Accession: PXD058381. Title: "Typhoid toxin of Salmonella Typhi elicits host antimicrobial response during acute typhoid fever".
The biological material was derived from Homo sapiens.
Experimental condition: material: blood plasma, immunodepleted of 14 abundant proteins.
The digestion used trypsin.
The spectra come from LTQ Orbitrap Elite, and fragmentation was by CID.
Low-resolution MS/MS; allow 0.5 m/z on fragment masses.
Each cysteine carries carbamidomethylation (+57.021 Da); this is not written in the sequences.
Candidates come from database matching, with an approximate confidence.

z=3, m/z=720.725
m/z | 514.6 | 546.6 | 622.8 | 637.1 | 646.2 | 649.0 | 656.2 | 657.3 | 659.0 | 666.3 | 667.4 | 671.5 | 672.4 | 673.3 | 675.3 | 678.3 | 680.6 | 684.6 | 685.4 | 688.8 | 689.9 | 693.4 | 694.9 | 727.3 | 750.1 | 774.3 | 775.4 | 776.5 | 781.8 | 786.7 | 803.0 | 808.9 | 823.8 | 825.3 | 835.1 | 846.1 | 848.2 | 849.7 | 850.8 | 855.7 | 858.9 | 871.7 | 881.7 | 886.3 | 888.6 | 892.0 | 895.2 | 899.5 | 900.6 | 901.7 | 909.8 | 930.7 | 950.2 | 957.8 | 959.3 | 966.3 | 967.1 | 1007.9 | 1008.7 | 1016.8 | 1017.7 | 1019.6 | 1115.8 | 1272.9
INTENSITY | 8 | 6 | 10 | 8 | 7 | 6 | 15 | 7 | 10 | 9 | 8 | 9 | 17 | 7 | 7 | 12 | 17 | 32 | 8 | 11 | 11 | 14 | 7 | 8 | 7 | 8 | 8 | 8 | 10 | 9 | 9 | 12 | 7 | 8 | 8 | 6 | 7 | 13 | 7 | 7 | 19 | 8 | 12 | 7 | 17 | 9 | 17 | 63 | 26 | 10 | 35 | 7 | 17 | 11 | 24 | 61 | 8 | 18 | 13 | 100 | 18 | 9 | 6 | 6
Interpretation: KTITTTEIMNKPEETAKPK
Estimated probability: 99%
Mods: none | Protein match: Proteoglycan 4 (PRG4, Q92954) | Species: Homo sapiens | Observed mass: 2159.153 Da
Fragment annotation: 514.6 y(9)++, 637.1 y(11)++, 646.2 b(6), 678.3 y(18)+++, 684.6 y(12)-H2O++, 693.4 y(12)++, 775.4 b(7), 858.9 y(15)++, 888.6 b(8), 895.2 b(16)++, 899.5 y(8), 900.6 y(8) isotope, 909.8 y(16)++, 950.2 b(17)-H2O++, 959.3 b(17)++, 966.3 y(17)++, 1016.8 y(18)++, 1019.6 b(9)